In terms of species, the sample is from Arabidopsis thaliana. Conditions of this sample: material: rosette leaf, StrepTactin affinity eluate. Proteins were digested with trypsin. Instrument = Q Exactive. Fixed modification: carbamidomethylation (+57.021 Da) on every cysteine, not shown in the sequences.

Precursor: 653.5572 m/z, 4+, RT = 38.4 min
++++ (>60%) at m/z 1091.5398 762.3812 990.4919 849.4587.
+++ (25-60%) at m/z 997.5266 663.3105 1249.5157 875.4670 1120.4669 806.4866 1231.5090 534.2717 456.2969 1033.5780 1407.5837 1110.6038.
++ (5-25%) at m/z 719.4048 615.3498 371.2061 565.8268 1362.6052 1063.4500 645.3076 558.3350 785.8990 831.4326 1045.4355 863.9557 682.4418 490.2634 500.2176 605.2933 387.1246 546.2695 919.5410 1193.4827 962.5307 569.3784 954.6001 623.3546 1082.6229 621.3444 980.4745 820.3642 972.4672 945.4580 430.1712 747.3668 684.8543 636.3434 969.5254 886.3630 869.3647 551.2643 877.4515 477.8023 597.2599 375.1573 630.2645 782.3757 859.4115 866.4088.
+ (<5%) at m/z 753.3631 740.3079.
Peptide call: SAESFAEHFTNEGLTDLVEYHSK [0.90]
Modifications: none; Elemental formula: C115H167N29O41; Monoisotopic mass: 2610.1874 Da; Precursor mass error: +4.7 ppm; Matched intensity: 38%; Backbone bonds with an ion: 10 of 22; Precursor neutral mass: 2610.200 Da; Order not shown by the fragments: S1-S4, F5-E7, H8-G13, H21-K23
Fragment assignments: {"371.2061": "y3", "375.1573": "b4", "430.1712": "internal EYH", "534.2717": "y4", "546.2695": "y9^2", "645.3076": "y5-18", "663.3105": "y5", "762.3812": "y6", "875.4670": "y7", "945.4580": "y16^2", "990.4919": "y8", "1091.5398": "y9", "1407.5837": "b13"}